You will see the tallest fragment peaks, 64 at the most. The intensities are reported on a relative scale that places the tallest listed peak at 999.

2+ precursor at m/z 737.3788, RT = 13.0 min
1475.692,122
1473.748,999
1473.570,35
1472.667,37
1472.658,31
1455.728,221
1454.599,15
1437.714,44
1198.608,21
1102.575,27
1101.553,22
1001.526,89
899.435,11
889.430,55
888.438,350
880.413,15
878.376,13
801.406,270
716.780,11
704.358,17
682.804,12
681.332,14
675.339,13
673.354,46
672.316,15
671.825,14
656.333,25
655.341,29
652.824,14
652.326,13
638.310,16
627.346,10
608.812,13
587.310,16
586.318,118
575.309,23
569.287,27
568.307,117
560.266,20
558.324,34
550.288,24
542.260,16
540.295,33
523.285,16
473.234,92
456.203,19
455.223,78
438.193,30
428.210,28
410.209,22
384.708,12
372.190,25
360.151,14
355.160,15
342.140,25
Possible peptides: {"LGSNTISPEGETIR": "99%"}
Chemical formula: C61H104N18O24
Calculated mass: 1472.7471 Da
Species: Akkermansia muciniphila
Precursor neutral mass: 1472.743 Da
Order not fixed by the main ion series: L1-G2, G10-R14
Peak annotations:
ion	m/z
prec	1473.748
y8	888.438
y7	801.406
b6	586.318
b6-H2O	568.307
b5	473.234
y9	1001.526
b5-H2O	455.223
b7	673.354
a6	558.324
b7-H2O	655.341
b6-NH3	569.287
y10	1102.575
b7-NH3	656.333
b4	372.190
y5	575.309
y11-H2O	1198.608
b5-NH3	456.203
y6	704.358
b4-NH3	355.160
y13-NH3 2+	672.316
y12 2+ 13C	652.824
y13-H2O 2+	671.825
int(GSNT)	360.151
y12 2+	652.326
y11 2+	608.812
b9	899.435

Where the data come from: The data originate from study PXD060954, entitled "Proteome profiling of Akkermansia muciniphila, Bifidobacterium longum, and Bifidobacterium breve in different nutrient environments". The sample derives from Akkermansia muciniphila ATCC BAA-835. The sample: strain: ATCC BAA-835; treatment: monoculture; medium: BHI base medium; material: cell pellet; time: 24 h. Digestion protease: trypsin. Measured on timsTOF Pro.